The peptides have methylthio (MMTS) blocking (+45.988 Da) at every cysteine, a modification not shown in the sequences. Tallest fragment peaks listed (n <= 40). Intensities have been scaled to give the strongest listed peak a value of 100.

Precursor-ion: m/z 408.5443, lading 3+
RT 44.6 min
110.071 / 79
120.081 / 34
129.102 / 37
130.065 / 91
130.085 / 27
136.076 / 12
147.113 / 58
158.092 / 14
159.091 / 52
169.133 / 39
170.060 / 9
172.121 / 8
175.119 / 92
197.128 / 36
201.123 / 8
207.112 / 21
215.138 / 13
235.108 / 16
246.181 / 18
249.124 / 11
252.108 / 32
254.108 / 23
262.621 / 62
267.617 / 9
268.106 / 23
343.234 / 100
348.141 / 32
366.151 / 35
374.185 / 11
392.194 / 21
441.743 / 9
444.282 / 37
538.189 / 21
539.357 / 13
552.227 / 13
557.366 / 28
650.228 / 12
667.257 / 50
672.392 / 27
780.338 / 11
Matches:
* HNNWDLTPVK [almost certain]
Mods: none | Calculated monoisotopic mass: 1222.6095 Da | Explained intensity: 63% | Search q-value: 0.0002 | Protein match: Serum paraoxonase/lactonase 3 (Pon3, Q68FP2) | Position in protein: 250-259 | Organism: Rattus norvegicus
Ions assigned:
110.071 / 79 "imm. H"
120.081 / 34 "?"
129.102 / 37 "y1-H2O"
130.065 / 91 "?"
130.085 / 27 "y1-NH3"
136.076 / 12 "?"
147.113 / 58 "y1"
158.092 / 14 "?"
159.091 / 52 "imm. W"
169.133 / 39 "int. PV-CO"
170.060 / 9 "?"
172.121 / 8 "y3++"
175.119 / 92 "?"
197.128 / 36 "int. PV"
201.123 / 8 "?"
207.112 / 21 "?"
215.138 / 13 "int. LT"
235.108 / 16 "?"
246.181 / 18 "y2"
249.124 / 11 "?"
252.108 / 32 "b2"
254.108 / 23 "?"
262.621 / 62 "?"
267.617 / 9 "b4-H2O++"
268.106 / 23 "b4-NH3++"
343.234 / 100 "y3"
348.141 / 32 "b3-H2O"
366.151 / 35 "b3"
374.185 / 11 "?"
392.194 / 21 "?"
441.743 / 9 "?"
444.282 / 37 "y4"
538.189 / 21 "?"
539.357 / 13 "y5-H2O"
552.227 / 13 "b4"
557.366 / 28 "y5"
650.228 / 12 "b5-NH3"
667.257 / 50 "b5"
672.392 / 27 "y6"
780.338 / 11 "b6"

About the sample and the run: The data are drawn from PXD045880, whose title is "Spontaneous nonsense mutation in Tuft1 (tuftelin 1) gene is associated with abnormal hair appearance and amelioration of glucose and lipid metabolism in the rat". Species: Rattus norvegicus. Experimental condition: strain: BXH6 recombinant inbred; material: liver; genotype: Tuft1 nonsense mutant. Digestion: trypsin. Instrument and fragmentation method: Orbitrap Exploris 480, HCD.